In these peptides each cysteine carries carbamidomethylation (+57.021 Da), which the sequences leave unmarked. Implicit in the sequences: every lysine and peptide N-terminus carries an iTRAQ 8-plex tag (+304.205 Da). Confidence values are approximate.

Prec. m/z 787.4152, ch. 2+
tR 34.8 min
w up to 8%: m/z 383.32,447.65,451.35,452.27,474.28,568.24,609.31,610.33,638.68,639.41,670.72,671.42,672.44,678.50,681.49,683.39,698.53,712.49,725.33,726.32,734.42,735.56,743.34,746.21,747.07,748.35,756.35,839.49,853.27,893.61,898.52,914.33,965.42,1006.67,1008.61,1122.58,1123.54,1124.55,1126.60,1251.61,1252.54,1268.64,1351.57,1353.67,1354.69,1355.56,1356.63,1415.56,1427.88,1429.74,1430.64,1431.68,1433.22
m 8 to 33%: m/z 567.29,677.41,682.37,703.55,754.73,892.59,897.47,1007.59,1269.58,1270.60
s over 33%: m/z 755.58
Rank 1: FDDTNPEK
Estimated probability: 95%
Chemical formula: C55[13C]14H108N16[15N]2O23; Precursor error: -5.5 ppm; Cleavages seen: 5 of 7; Stretches of unproven order: T4-N5, P6-E7
Assignments:
m/z 451.35: y1
m/z 452.27: b1
m/z 567.29: b2
m/z 568.24: b2 isotope
m/z 677.41: y3
m/z 678.50: y3 isotope
m/z 682.37: b3
m/z 683.39: b3 isotope
m/z 892.59: y5
m/z 893.61: y5 isotope
m/z 897.47: b5
m/z 898.52: b5 isotope
m/z 1007.59: y6
m/z 1008.61: y6 isotope
m/z 1122.58: y7
m/z 1123.54: b7
m/z 1124.55: b7 isotope

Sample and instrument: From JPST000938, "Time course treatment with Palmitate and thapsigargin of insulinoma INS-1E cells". Derived from Rattus rattus. Recorded for this sample: material: INS-1E insulinoma cells; strain: INS-1E. The digestion used trypsin. Peptides were fragmented with CID and the spectra were recorded on LTQ Orbitrap Velos. Fragment masses are of low resolution, good to about 0.5 m/z.